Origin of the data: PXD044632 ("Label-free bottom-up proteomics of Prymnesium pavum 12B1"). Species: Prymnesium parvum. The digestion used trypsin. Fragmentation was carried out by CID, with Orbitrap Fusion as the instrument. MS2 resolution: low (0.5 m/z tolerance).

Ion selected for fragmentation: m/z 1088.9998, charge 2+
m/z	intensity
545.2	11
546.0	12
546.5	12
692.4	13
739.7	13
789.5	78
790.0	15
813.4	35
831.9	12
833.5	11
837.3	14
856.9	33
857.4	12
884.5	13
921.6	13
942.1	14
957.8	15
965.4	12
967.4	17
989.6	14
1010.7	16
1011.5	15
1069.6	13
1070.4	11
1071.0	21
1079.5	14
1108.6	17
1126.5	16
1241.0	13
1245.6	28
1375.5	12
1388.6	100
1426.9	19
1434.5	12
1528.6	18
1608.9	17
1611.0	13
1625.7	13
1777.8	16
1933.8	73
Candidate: VYSDSPPGEHGFDPMGFIPK
How sure: 0.99
PTMs: none; Chemical formula: C100H141N23O30S; Monoisotopic mass: 2175.9935 Da; Mass error: -3.9 ppm; Matched intensity: 58%; Protein match: Uncharacterized protein (AB1Y20_013864, A0AB34IE70); Protein positions: 152-171; Protein's organism: Prymnesium parvum
Fragment ions: b13 at 1388.6, y7 at 789.5, b18 at 1933.8, y15++ at 813.4, y16++ at 856.9, y11 at 1245.6, y14 at 1528.6, y10 at 1108.6, b18++ at 967.4, b11 at 1126.5, b10 at 1069.6, y6 at 692.4, y15 at 1625.7, y10-H2O++ at 546.0, b10 M+1 at 1070.4